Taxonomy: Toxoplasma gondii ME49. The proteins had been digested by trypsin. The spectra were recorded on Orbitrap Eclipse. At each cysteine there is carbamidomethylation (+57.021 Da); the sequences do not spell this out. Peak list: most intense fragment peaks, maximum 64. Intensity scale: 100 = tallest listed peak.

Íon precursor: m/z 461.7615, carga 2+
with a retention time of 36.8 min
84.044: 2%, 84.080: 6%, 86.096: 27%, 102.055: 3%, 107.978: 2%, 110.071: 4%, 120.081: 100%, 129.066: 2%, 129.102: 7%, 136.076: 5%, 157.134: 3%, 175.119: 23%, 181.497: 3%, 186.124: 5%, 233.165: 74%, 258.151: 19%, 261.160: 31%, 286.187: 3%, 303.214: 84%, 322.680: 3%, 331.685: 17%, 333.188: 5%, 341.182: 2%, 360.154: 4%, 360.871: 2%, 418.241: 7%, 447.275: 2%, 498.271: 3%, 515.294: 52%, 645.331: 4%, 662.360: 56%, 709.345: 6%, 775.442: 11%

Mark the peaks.
120.081 → imm(F)
303.214 → y2
233.165 → a2
662.360 → y5
515.294 → y4
261.160 → b2
86.096 → imm(L/I)
175.119 → y1
258.151 → y4 2+
331.685 → y5 2+
775.442 → y6
418.241 → y3
84.080 → imm(K-NH3)
645.331 → y5-NH3
360.154 → FPD internal
322.680 → y5-H2O 2+
286.187 → y2-NH3
498.271 → y4-NH3
341.182 → PDK internal

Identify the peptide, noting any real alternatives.
FLFPDKR
Reliability: 0.99

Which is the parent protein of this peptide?
Rhoptry neck protein RON8 (RON8, S8F1T4), residues 461 to 467.